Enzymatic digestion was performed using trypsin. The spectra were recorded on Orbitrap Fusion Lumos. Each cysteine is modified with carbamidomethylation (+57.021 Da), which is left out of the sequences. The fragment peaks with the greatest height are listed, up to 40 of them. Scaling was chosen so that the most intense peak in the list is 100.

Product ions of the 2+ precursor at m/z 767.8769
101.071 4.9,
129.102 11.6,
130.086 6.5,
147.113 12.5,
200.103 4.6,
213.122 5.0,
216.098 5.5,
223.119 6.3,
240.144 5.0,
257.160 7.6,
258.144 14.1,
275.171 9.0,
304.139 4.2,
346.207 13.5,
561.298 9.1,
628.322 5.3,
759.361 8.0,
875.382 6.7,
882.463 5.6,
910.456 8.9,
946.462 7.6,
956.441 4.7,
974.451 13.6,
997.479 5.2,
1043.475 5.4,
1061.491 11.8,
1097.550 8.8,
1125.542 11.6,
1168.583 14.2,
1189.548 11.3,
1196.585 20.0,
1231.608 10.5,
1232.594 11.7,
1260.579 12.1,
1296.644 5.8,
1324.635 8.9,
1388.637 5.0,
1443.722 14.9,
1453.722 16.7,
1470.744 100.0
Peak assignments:
ion	m/z
b12-64	1196.585
y2-17	258.144
b9	974.451
y3	346.207
y1	147.113
b12	1260.579
b10	1061.491
b11-64	1125.542
y1-18	129.102
b11	1189.548
y12	1231.608
y5	561.298
y2	275.171
b9-64	910.456
b13-64	1324.635
precursor-17^2	759.361
y2-18	257.160
a9	946.462
b8	875.382
y1-17	130.086
b10-18	1043.475
b6	628.322
b13	1388.637
b2-64	240.144
immonium Q	101.071
b9-18	956.441
b2	304.139
Rank 1: M[Oxidation]RPGVACSVSQAQK - very strong
Formula: C61H107N21O21S2
Monoisotopic mass: 1533.7392 Da
Cleavages seen: 8 of 13